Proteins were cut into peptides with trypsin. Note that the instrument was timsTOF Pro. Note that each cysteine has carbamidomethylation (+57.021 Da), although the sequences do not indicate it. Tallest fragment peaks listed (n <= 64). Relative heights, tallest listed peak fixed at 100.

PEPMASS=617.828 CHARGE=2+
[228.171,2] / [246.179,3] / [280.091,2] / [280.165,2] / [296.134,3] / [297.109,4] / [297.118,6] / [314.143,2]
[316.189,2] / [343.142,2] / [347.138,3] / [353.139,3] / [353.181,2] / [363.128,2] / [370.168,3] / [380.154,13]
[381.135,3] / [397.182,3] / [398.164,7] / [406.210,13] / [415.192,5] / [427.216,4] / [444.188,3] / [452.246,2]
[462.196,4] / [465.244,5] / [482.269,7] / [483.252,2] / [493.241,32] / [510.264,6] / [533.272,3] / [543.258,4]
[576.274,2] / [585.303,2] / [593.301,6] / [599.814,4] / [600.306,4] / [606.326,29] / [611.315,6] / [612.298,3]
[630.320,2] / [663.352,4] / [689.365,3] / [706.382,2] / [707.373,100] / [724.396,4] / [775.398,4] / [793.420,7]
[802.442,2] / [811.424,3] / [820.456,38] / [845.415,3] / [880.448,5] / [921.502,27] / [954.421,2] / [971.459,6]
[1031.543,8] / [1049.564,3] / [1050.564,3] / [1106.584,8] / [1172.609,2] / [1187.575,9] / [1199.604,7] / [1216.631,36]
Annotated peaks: [(246.179, "y2"), (406.210, "y3"), (493.241, "y4"), (606.326, "y5"), (707.373, "y6"), (820.456, "y7"), (921.502, "y8"), (1049.564, "y9"), (1106.584, "y10"), (314.143, "b3"), (415.192, "b4"), (228.171, "y2-H2O"), (689.365, "y6-H2O"), (802.442, "y7-H2O"), (452.246, "y8-H2O²⁺"), (1031.543, "y9-H2O"), (296.134, "b3-H2O"), (297.118, "b3-NH3"), (397.182, "b4-H2O"), (398.164, "b4-NH3"), (510.264, "b5-H2O"), (611.315, "b6-H2O"), (612.298, "b6-NH3"), (724.396, "b7-H2O"), (811.424, "b8-H2O"), (971.459, "b9-H2O"), (347.138, "internal-SCV"), (1050.564, "y9+i")]
Interpretation: QGQTITLSCVK
Match confidence: 0.99
Not ruled out: n/a
Calculated monoisotopic mass: 1233.6387 Da
Intensity explained: 66%
Bond coverage: 9 of 10
From protein: Complement factor H-like (LOC113064972, A0A6P6M6D8)
Protein positions: 418-428
Neutral mass: 1233.641 Da